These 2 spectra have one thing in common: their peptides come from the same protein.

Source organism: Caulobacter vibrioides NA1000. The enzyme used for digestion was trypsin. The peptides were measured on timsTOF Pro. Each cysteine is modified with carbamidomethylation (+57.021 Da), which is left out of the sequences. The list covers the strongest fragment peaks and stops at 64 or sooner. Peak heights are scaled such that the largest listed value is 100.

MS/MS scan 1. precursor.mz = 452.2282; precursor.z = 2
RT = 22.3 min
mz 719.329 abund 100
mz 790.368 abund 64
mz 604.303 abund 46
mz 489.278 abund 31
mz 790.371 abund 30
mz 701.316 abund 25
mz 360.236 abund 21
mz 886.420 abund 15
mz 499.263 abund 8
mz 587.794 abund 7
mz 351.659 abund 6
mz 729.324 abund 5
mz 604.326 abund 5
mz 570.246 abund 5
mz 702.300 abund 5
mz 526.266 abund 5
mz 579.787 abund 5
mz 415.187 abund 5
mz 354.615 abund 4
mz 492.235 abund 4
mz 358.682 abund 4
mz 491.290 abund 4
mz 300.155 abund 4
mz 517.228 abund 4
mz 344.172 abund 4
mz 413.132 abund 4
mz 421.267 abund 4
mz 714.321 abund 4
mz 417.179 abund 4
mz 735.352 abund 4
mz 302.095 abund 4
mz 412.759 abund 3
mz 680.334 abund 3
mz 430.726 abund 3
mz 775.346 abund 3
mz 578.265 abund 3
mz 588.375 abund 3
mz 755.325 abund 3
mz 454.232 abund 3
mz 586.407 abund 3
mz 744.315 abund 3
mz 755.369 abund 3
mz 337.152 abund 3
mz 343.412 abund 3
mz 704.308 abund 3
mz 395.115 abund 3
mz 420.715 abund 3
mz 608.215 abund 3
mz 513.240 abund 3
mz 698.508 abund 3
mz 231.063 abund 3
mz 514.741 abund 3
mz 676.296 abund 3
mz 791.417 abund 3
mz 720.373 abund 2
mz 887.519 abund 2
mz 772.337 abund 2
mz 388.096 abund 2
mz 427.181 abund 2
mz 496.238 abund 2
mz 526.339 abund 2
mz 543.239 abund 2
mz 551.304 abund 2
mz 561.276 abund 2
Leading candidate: LADDEKGR
Reliability: 99%
Marked peaks: 719.329 is y6 | 790.368 is y7 | 604.303 is y5 | 489.278 is y4 | 701.316 is y6-H2O | 360.236 is y3 | 351.659 is y6-NH3 2+ | 702.300 is y6-NH3 | 415.187 is b4 | 300.155 is b3 | 302.095 is int. ADD | 231.063 is int. DD

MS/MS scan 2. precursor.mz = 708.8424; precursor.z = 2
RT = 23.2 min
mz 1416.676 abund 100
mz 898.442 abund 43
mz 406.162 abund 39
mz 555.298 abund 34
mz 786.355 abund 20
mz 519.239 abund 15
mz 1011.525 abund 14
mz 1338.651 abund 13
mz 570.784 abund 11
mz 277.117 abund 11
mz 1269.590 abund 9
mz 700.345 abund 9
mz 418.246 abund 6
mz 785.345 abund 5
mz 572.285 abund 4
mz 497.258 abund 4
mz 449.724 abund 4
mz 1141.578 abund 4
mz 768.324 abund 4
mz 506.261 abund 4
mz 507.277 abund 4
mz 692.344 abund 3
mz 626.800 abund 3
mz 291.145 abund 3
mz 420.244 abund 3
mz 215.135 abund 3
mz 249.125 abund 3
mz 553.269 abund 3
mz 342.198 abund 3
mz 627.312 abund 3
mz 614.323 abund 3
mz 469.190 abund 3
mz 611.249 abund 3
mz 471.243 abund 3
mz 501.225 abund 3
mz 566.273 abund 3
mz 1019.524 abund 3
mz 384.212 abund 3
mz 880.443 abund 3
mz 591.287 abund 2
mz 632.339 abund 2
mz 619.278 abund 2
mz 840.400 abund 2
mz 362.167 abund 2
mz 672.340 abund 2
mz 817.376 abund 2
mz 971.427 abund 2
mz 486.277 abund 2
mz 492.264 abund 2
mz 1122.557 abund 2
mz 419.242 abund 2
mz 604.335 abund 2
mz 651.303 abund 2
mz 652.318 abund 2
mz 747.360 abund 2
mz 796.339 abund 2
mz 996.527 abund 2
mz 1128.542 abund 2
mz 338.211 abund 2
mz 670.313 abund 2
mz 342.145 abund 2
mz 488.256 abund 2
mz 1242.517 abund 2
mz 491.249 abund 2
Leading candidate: FEEILDDHKDR
Reliability: 99%
Marked peaks: 1416.676 is precursor | 898.442 is y7 | 406.162 is b3 | 555.298 is y4 | 519.239 is b4 | 1011.525 is y8 | 570.784 is y9 2+ | 277.117 is b2 | 1269.590 is y10 | 418.246 is y3 | 785.345 is y6 | 497.258 is y8-H2O 2+ | 449.724 is y7 2+ | 768.324 is y6-NH3 | 506.261 is y8 2+ | 626.800 is y10-NH3 2+ | 249.125 is a2 | 614.323 is b5-H2O | 471.243 is int. EILD | 501.225 is b4-H2O | 880.443 is y7-H2O | 632.339 is b5 | 1122.557 is y9-H2O | 604.335 is a5 | 652.318 is y5-H2O | 747.360 is b6 | 491.249 is a4

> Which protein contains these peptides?
Pyruvate, phosphate dikinase (CCNA_01538, A0A0H3C7L8).

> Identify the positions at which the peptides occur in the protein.
FEEILDDHKDR (163-173), LADDEKGR (600-607).

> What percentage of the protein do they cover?
Out of 896 residues, 19; that is 2%.